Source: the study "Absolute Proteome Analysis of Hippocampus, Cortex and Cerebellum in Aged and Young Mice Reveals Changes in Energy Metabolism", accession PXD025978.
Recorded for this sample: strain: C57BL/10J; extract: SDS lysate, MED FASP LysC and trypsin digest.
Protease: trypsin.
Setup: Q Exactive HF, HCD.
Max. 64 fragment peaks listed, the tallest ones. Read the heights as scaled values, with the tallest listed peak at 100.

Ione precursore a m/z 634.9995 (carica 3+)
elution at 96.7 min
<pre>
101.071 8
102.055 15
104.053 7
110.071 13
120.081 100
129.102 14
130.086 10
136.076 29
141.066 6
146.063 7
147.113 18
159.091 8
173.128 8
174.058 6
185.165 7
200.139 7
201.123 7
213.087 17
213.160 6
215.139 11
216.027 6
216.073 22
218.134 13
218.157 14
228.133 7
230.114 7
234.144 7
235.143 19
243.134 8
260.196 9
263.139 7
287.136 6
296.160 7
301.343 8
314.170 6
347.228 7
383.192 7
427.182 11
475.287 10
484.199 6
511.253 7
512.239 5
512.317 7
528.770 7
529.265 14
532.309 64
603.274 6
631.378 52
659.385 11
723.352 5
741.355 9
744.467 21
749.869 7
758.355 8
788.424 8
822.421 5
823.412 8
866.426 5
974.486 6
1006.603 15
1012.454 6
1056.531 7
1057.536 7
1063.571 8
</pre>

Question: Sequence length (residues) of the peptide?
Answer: The peptide has 19 residues.

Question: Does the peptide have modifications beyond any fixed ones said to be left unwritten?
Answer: No reportable modification.

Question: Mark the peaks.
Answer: {"immonium Q": 101.071, "a1+": 102.055, "immonium F": 120.081, "y1-H2O+": 129.102, "y1-NH3+": 130.086, "y1+": 147.113, "internal LV-CO": 185.165, "y4-NH3++": 201.123, "internal PD": 213.087, "internal LV": 213.160, "a2+": 215.139, "b2+": 243.134, "y2+": 260.196, "internal ASQ": 287.136, "b3-H2O+": 296.160, "b3+": 314.170, "y3+": 347.228, "b4-H2O+": 383.192, "internal PDVD": 427.182, "y5+": 475.287, "b5-H2O+": 511.253, "b5-NH3+": 512.239, "b5+": 529.265, "y6+": 532.309, "y7+": 631.378, "y8+": 744.467, "y17-NH3++": 822.421, "b10+": 1012.454, "y11+": 1063.571}

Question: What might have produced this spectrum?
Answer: ELASQPDVDGFLVGGASLK
Conf.: firm
Could also be: none close

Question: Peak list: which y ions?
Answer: y1, y2, y3, y5, y6, y7, y8 and y11.